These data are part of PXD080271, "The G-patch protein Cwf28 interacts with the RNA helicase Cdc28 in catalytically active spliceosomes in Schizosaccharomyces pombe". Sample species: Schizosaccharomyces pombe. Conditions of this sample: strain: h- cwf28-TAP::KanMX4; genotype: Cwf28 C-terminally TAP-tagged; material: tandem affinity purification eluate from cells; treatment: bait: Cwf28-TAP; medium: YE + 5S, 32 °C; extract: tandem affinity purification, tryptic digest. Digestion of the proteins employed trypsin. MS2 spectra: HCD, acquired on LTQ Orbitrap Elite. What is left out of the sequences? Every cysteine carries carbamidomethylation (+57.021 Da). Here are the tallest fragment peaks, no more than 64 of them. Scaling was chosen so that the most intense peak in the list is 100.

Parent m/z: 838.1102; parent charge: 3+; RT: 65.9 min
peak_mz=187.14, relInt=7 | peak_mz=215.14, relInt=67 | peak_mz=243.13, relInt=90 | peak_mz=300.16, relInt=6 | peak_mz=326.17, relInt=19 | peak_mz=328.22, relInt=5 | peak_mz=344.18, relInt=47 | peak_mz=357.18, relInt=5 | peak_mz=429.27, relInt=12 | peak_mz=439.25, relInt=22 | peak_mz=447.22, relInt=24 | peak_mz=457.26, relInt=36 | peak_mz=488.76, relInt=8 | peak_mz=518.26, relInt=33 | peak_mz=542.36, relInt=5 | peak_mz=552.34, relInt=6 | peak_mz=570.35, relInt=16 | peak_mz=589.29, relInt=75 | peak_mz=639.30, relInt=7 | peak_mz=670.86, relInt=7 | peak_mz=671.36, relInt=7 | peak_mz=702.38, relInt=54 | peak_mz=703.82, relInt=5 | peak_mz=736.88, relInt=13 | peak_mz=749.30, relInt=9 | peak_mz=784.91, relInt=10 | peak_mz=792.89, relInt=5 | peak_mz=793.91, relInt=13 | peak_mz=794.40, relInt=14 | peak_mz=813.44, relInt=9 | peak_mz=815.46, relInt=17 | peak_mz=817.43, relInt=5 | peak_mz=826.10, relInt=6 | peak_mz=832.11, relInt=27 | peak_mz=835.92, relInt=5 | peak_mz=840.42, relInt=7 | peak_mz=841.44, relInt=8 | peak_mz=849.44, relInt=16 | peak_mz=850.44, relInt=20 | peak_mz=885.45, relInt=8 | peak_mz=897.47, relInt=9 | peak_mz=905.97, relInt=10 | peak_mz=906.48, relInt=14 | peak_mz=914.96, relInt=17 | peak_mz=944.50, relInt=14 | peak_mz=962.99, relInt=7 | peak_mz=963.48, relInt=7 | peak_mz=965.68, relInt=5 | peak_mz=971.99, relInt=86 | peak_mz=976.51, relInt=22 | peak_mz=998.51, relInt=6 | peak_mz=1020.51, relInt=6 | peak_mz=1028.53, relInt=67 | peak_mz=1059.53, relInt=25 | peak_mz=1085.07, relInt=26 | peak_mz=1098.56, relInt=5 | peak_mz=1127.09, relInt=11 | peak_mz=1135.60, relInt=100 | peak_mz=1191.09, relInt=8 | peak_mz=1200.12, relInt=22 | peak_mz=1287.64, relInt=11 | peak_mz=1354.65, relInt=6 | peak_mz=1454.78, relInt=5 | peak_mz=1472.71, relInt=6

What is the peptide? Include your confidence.
IETLINELNGKDIDELIAAGNEK [confident, 99%]

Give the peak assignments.
215.14 (a2), 243.13 (b2), 326.17 (b3-H2O), 328.22 (int TLI), 344.18 (b3), 357.18 (int INE), 429.27 (a4), 439.25 (b4-H2O), 447.22 (y4), 457.26 (b4), 518.26 (y5), 542.36 (a5), 552.34 (b5-H2O), 570.35 (b5), 589.29 (y6), 702.38 (y7), 736.88 (y14++), 784.91 (b14++), 793.91 (y15++), 794.40 (y15++ iso1), 813.44 (b7), 815.46 (y8), 832.11 (p-H2O+++), 840.42 (b15-H2O++), 841.44 (y16-H2O++), 849.44 (b15++), 850.44 (y16++), 897.47 (b16-NH3++), 905.97 (b16++), 906.48 (b16++ iso1), 914.96 (y17++), 944.50 (y9), 963.48 (y18-NH3++), 971.99 (y18++), 1028.53 (y19++), 1059.53 (y10), 1085.07 (y20++), 1127.09 (y21-NH3++), 1135.60 (y21++), 1200.12 (y22++), 1287.64 (y12)

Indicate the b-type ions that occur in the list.
b2, b3, b4, b5, b7, b14, b15 and b16.

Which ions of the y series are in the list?
y4, y5, y6, y7, y8, y9, y10, y12, y14, y15, y16, y17, y18, y19, y20, y21 and y22.

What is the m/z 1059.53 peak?
m/z 1059.53 represents y10, namely the last 10 residues (DELIAAGNEK), charge 1+.